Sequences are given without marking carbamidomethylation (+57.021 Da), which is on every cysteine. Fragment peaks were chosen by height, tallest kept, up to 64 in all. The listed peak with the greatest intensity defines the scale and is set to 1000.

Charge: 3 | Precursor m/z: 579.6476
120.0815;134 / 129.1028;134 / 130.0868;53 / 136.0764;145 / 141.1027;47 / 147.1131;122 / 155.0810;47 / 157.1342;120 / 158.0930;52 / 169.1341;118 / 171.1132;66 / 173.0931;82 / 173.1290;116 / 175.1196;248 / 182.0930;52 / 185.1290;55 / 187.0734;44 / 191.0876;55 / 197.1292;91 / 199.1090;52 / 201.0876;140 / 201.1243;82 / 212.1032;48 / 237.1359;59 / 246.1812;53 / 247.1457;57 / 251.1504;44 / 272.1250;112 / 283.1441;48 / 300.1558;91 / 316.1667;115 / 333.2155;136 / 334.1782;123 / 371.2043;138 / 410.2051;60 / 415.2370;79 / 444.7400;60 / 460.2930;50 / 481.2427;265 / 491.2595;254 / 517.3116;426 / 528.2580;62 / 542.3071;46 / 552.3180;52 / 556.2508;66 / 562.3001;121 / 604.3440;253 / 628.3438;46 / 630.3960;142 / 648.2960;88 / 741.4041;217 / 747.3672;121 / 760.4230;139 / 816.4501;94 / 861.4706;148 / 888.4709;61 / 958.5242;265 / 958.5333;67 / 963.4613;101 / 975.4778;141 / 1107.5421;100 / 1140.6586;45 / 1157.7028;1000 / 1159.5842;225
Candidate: AGTVHLGPTSGEIGTALR (probable)
Elemental formula: C74H125N23O25
Calculated mass: 1735.9217 Da
Bond coverage: 5 of 17
Protein: Zeta-carotene-forming phytoene desaturase (carA2, A0ABY3YWC2)
Protein's organism: Streptomyces rimosus
Measured neutral mass: 1735.921 Da
Interpreted peaks:
120.0815;134 none / 129.1028;134 none / 130.0868;53 none / 136.0764;145 none / 141.1027;47 none / 147.1131;122 none / 155.0810;47 none / 157.1342;120 none / 158.0930;52 y1-NH3 / 169.1341;118 none / 171.1132;66 none / 173.0931;82 none / 173.1290;116 none / 175.1196;248 y1 / 182.0930;52 none / 185.1290;55 none / 187.0734;44 none / 191.0876;55 none / 197.1292;91 none / 199.1090;52 none / 201.0876;140 none / 201.1243;82 none / 212.1032;48 b3-H2O / 237.1359;59 none / 246.1812;53 none / 247.1457;57 none / 251.1504;44 none / 272.1250;112 none / 283.1441;48 none / 300.1558;91 none / 316.1667;115 none / 333.2155;136 none / 334.1782;123 none / 371.2043;138 none / 410.2051;60 none / 415.2370;79 none / 444.7400;60 none / 460.2930;50 y4 / 481.2427;265 none / 491.2595;254 none / 517.3116;426 y5 / 528.2580;62 none / 542.3071;46 none / 552.3180;52 none / 556.2508;66 none / 562.3001;121 none / 604.3440;253 none / 628.3438;46 none / 630.3960;142 y6 / 648.2960;88 none / 741.4041;217 none / 747.3672;121 none / 760.4230;139 none / 816.4501;94 y8 / 861.4706;148 none / 888.4709;61 none / 958.5242;265 none / 958.5333;67 none / 963.4613;101 none / 975.4778;141 none / 1107.5421;100 b12 / 1140.6586;45 none / 1157.7028;1000 none / 1159.5842;225 none

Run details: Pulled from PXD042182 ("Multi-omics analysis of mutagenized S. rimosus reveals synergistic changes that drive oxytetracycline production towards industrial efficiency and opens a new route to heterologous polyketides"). The sample under study is from Streptomyces rimosus subsp. rimosus. Sample details: material: cells. The proteins were cleaved with trypsin. Analysis was carried out on Q Exactive HF. Where isotope peaks gave a fragment's charge, it was converted to its singly charged m/z.